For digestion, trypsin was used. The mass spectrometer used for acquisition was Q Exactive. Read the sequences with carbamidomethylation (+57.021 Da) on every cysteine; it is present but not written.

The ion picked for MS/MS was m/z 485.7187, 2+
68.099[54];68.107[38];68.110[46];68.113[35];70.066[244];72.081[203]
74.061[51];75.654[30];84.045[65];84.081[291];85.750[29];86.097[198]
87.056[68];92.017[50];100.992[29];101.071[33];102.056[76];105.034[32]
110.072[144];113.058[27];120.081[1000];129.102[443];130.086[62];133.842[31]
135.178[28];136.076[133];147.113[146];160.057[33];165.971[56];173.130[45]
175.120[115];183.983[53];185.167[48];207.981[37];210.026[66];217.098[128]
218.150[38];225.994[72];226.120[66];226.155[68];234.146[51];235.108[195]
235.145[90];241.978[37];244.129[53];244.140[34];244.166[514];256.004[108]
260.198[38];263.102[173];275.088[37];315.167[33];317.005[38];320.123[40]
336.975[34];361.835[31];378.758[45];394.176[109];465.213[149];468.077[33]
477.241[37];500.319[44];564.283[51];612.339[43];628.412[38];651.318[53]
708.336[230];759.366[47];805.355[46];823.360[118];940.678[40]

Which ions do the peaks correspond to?
- 147.113: y1+
- 234.146: y2+
- 394.176: y3+
- 465.213: y4+
- 564.283: y5+
- 651.318: y6+
- 708.336: y7+
- 823.360: y8+
- 263.102: b2+
- 320.123: b3+
- 129.102: y1-H2O+
- 130.086: y1-NH3+
- 805.355: y8-H2O+
- 235.108: a2+
- 226.120: int(GSV-H2O)
- 244.129: int(GSV)
- 315.167: int(GSVA)
- 72.081: Imm-V
- 84.081: Imm-K-NH3
- 120.081: Imm-F

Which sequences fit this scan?
FN[+0.9840]GSVACSK, high, 99%

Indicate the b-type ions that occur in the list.
b2 and b3.

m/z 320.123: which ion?
That peak, m/z 320.123, is b3+: the first 3 residues (FNG), charge 1+.

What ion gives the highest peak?
The peak at m/z 120.081 is assigned to Imm-F, which represents the immonium ion of phenylalanine.

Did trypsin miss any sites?
Missed sites: 0.